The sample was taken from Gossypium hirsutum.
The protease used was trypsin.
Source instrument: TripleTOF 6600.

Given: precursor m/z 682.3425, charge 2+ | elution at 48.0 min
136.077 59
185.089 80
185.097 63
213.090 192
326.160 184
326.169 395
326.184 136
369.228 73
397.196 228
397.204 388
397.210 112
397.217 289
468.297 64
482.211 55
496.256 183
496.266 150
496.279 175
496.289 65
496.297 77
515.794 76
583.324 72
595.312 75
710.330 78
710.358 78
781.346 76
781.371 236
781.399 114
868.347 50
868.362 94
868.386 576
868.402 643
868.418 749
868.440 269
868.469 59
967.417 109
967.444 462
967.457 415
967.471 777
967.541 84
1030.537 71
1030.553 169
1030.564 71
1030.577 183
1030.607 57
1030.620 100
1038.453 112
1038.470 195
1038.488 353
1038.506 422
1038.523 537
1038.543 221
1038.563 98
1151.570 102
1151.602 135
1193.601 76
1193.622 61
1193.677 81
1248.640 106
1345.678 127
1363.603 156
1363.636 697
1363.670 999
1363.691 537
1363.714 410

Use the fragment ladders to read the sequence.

With m/z 682.3425 and charge 2+, the precursor has a neutral mass of 1362.670 Da.

The y series goes from the C-terminus, and its starting value is water plus a proton (19.018):
y 595.312: +576.294 = a gap of unknown composition
y 710.330: +115.018 = D
y 781.371: +71.041 = A
y 868.402: +87.031 = S
y 967.471: +99.069 = V
y 1038.506: +71.035 = A
y 1151.602: +113.096 = L/I
y 1248.640: +97.038 = P
MH+ minus the last y ion: 115.04 = D

With a proton (1.007) as the starting point, the b ladder from the N-terminus reads:
b2 213.090: +212.083 = perhaps D + P (order unknown)
b3 326.169: +113.079 = L/I
b4 397.210: +71.041 = A
b5 496.279: +99.069 = V

What the steps support is DPLAVSAD[576.294]; they leave the rest open. Read L as L or I.

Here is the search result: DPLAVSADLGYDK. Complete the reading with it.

The gap of 576.294 is LGYDK, calculated 576.291.
Whole peptide: calculated 1362.667 Da, measured 1362.670.

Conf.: 99%
Marked peaks: 136.077: imm. Y | 185.089: a2 | 213.090: b2 | 326.169: b3 | 397.210: b4 | 496.279: b5 | 595.312: y5 | 710.330: y6 | 781.371: y7 | 868.402: y8 | 967.471: y9 | 1038.506: y10 | 1151.602: y11 | 1248.640: y12 | 1363.670: prec